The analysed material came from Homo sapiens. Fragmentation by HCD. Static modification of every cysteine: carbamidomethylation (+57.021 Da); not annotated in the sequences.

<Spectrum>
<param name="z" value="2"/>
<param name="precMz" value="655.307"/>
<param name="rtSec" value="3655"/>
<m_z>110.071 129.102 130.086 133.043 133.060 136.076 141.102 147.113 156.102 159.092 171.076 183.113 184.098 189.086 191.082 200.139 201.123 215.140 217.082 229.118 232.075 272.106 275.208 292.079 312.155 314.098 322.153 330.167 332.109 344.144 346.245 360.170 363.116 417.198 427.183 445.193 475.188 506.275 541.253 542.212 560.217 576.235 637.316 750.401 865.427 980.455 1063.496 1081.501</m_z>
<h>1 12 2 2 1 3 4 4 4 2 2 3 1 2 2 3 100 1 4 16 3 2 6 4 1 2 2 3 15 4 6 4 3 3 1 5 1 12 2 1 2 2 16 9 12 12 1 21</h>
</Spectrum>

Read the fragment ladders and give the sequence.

With a charge of 2+, the precursor at m/z 655.307 amounts to 1308.599 Da as a neutral molecule.

y series, C-terminal residue first, counted from water plus a proton (19.018):
y1 147.113: +128.095 = K
y2 275.208: +128.095 = K
y3 346.245: +71.037 = A
y4 506.275: +160.030 = C(+57.02)
y5 637.316: +131.041 = M
y6 750.401: +113.085 = L/I
y7 865.427: +115.026 = D
y8 980.455: +115.028 = D
y9 1081.501: +101.046 = T
MH+ exceeds the last y ion by 228.11, corresponding to tentatively D + L/I, or E + V, or M + P, or N + N, order unknown

b-ion ladder, read starting at the N-terminus, from a single proton (1.007):
b2 229.118: +228.111 = tentatively D + L/I, or E + V, or M + P, order unknown
b3 330.167: +101.049 = T
b4 445.193: +115.026 = D
b5 560.217: +115.024 = D

The steps fix <228.111>TDDLMCAKK, where a mass stands for residues that they leave open. Each L may be isoleucine.

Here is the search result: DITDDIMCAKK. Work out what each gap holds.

228.111 = DI (calculated 228.111)
Total: 1308.605 Da calculated, 1308.599 Da from the precursor.

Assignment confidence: near certain, 99%
Assigned peaks:
129.102  y1-H2O+
130.086  y1-NH3+
133.043  imm. C(cam)
147.113  y1+
189.086  int(TD-CO)
200.139  int(AK)
201.123  a2+
215.140  int(IT)
217.082  int(TD)
229.118  b2+
232.075  int(CA)
275.208  y2+
292.079  int(MC)
312.155  b3-H2O+
314.098  int(TDD-H2O)
330.167  b3+
332.109  int(TDD)
344.144  int(DDI)
346.245  y3+
360.170  int(CAK)
363.116  int(MCA)
417.198  a4+
427.183  b4-H2O+
445.193  b4+
475.188  int(DDIM)
506.275  y4+
541.253  y9++
542.212  b5-H2O+
560.217  b5+
637.316  y5+
750.401  y6+
865.427  y7+
980.455  y8+
1063.496  y9-H2O+
1081.501  y9+